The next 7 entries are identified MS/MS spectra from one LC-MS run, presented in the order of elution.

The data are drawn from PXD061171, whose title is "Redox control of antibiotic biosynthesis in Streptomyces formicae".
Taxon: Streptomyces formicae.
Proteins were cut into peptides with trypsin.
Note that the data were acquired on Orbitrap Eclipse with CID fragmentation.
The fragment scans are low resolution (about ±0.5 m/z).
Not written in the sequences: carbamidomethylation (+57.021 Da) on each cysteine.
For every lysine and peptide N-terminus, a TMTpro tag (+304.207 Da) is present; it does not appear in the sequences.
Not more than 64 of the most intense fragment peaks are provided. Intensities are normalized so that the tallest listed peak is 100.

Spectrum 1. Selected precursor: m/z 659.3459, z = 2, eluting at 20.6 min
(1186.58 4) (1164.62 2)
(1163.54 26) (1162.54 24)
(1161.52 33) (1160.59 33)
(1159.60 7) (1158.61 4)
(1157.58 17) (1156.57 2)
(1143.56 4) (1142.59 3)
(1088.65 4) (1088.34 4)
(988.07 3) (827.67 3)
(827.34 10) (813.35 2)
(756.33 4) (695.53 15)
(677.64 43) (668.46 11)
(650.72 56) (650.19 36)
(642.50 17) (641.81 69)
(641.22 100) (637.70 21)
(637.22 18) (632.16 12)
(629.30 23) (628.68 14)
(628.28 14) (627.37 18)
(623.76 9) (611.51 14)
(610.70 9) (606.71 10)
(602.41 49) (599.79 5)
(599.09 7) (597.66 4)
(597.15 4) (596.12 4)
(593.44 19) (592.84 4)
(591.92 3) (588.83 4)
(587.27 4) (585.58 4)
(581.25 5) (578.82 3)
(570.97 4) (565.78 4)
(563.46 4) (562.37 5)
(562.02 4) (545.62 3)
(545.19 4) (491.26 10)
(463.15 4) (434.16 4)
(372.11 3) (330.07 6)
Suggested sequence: GEANHAGTTR (probable, 90%)
Residues whose order the peaks leave open: G1-E2, G7-T9
Annotation:
y4: 434.16
a2: 463.15
b2: 491.26
b3: 562.37
y6: 642.50
prec-H2O 2+: 650.72
y7: 756.33
b5: 813.35
y8: 827.34
b9: 1143.56

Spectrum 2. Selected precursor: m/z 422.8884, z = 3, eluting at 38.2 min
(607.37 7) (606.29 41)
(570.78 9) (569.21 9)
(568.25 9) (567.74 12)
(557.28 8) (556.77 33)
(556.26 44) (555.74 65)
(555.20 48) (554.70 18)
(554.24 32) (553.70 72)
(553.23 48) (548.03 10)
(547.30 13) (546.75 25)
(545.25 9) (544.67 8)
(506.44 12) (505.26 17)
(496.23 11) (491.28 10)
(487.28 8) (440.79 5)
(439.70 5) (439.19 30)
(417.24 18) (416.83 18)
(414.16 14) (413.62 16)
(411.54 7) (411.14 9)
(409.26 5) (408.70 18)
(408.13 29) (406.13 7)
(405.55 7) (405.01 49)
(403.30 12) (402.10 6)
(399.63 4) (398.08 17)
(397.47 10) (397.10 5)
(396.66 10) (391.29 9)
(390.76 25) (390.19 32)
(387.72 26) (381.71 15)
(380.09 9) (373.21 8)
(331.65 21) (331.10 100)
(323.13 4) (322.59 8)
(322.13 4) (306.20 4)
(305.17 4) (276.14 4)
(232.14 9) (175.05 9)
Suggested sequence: WDRDNTR (confident, 99%)
Residues whose order the peaks leave open: none
Annotation:
y1: 175.05
y2: 276.14
y5 2+: 331.10
b3 2+: 381.71
y3: 390.19
b4 2+: 439.19
b1: 491.28
b5 2+: 496.23
y4: 505.26
b6 2+: 546.75
b2: 606.29
b2 M+1: 607.37

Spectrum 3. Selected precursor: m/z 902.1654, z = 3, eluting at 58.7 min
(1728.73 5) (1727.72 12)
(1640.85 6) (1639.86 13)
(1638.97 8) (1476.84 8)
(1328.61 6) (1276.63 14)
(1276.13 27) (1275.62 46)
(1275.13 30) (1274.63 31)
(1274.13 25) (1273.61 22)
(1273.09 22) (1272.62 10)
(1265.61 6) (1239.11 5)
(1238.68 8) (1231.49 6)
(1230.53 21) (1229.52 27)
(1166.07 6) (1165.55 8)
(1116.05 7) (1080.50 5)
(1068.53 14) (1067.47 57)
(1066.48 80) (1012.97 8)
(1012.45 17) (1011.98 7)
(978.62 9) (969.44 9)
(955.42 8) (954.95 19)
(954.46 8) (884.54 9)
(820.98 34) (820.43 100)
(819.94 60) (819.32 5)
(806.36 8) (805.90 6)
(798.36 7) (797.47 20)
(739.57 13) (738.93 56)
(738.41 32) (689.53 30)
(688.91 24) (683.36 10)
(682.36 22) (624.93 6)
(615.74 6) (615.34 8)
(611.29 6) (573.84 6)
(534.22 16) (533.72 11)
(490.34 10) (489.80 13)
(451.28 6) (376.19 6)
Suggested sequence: AVAKPATEVYPGDDACK (confident, 99%)
Residues whose order the peaks leave open: P5-A6, T7-E8, G12-D13
Annotation:
b1: 376.19
y1: 451.28
b4 2+: 489.80
y7 2+: 534.22
b6 2+: 573.84
y2: 611.29
y8 2+: 615.34
y3: 682.36
y3 M+1: 683.36
b8 2+: 688.91
b9 2+: 738.93
y4: 797.47
y4 M+1: 798.36
y12-H2O 2+: 806.36
b10 2+: 820.43
b13 2+: 954.95
y6: 969.44
b4: 978.62
b14 2+: 1012.45
y7: 1066.48
y7 M+1: 1067.47
y14 2+: 1080.50
y15 2+: 1116.05
y16 2+: 1165.55
y8: 1229.52
y8 M+1: 1230.53
y9: 1328.61
b10: 1638.97

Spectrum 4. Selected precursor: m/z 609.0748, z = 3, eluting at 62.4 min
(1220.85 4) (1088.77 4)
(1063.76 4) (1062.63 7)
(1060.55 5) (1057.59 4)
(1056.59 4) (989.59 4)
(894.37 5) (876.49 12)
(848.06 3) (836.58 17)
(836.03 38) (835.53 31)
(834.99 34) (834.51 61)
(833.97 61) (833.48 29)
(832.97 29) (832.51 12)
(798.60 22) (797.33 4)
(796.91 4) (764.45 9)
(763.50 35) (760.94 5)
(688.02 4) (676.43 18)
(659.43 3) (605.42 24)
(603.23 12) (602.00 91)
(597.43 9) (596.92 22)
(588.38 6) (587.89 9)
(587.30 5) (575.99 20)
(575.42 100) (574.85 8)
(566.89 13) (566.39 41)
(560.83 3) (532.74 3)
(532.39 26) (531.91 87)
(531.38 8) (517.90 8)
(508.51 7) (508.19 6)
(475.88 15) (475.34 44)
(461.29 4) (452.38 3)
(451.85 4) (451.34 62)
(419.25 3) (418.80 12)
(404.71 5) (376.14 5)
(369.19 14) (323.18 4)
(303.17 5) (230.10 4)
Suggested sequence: KVLLSAPGK (confident, 99%)
Residues whose order the peaks leave open: P7-G8
Annotation:
y3 2+: 303.17
b1 2+: 369.19
b2 2+: 418.80
y1: 451.34
b3 2+: 475.34
b4 2+: 531.91
b5-H2O 2+: 566.39
b5 2+: 575.42
y3-NH3: 588.38
b6-H2O 2+: 602.00
y3: 605.42
y4: 676.43
b8 2+: 688.02
y5: 763.50
y5 M+1: 764.45
y6: 876.49
y7: 989.59
b4: 1062.63
b4 M+1: 1063.76
y8: 1088.77
b6: 1220.85

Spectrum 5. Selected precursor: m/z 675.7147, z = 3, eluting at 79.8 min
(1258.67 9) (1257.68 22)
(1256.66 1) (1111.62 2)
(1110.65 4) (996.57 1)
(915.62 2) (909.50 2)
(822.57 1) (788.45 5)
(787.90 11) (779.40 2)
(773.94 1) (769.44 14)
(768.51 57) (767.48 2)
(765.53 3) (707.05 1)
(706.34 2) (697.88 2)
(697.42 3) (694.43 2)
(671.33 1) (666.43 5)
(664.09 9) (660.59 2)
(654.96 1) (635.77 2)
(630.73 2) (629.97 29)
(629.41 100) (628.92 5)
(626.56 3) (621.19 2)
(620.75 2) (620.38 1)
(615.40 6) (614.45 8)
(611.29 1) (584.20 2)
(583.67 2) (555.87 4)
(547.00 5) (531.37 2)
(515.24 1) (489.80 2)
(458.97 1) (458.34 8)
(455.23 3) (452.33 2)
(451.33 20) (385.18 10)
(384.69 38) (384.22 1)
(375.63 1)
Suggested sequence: ILYAGSSNFPGYK (confident, 99%)
Residues whose order the peaks leave open: I1-Y3, P10-G11
Annotation:
y4 2+: 384.69
y1: 451.33
y1 M+1: 452.33
b6 2+: 455.23
y5 2+: 458.34
b7-H2O 2+: 489.80
b8-H2O 2+: 547.00
b8 2+: 555.87
y2: 614.45
b9 2+: 629.41
b3: 694.43
b11-H2O 2+: 697.42
b4: 765.53
y4: 768.51
y4 M+1: 769.44
b12 2+: 787.90
b5: 822.57
y5: 915.62
b7: 996.57
b8: 1110.65
b8 M+1: 1111.62
b9: 1257.68
b9 M+1: 1258.67

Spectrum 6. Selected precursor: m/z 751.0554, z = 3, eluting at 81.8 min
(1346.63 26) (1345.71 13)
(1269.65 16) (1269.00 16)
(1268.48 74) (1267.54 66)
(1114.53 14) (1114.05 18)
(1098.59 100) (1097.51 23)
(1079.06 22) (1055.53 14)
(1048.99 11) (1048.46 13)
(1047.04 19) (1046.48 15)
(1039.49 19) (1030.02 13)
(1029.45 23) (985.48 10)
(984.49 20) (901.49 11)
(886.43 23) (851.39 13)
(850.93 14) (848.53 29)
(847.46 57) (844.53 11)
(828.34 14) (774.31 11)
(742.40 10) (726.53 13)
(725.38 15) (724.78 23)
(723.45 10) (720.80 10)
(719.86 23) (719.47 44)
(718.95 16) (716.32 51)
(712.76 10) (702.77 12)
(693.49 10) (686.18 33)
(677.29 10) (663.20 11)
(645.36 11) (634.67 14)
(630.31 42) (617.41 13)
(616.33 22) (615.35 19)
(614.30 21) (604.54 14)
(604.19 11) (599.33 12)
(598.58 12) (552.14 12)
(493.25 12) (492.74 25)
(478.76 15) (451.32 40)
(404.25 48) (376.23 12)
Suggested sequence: NLIAMHPDGAVFEYVDR (confident, 99%)
Residues whose order the peaks leave open: N1-I3, P7-D8, G9-V11, F12-E13, Y14-R17
Annotation:
b6 2+: 492.74
y4: 552.14
y11 2+: 634.67
b3: 645.36
b10 2+ or y5-H2O: 663.20
y12 2+: 702.77
b11 2+: 712.76
b4: 716.32
y6: 828.34
b5: 847.46
b5 M+1: 848.53
b6: 984.49
b6 M+1: 985.48
y9: 1055.53
y11: 1267.54

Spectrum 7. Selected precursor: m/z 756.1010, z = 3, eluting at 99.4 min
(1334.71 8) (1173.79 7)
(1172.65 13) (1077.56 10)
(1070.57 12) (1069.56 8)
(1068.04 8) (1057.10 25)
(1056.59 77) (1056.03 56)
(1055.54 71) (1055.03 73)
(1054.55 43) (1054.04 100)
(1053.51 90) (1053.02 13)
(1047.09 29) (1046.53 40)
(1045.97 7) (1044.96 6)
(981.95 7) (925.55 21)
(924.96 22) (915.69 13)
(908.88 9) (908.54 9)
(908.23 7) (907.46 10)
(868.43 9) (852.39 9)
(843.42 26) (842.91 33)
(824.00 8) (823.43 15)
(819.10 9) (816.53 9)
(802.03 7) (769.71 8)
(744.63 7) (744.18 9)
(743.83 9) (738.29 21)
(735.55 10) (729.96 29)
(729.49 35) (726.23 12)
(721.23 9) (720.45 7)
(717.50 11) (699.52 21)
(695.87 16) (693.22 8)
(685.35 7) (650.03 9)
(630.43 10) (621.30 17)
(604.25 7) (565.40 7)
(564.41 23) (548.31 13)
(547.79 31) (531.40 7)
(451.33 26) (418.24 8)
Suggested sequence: LLVSVVQEGLFRPYGER (confident, 99%)
Residues whose order the peaks leave open: Q7-E8, G9-R12, P13-G15
Annotation:
b1: 418.24
b2: 531.40
y9 2+: 547.79
y5-NH3: 604.25
y5: 621.30
b3: 630.43
b4-H2O: 699.52
b4: 717.50
y12 2+: 726.23
b5: 816.53
y14 2+: 819.10
b12 2+: 823.43
y15 2+: 868.43
y7-NH3: 907.46
b6: 915.69
y16 2+: 924.96
b15 2+: 981.95
b16 2+: 1046.53
y9-NH3: 1077.56
b8: 1172.65
b8 M+1: 1173.79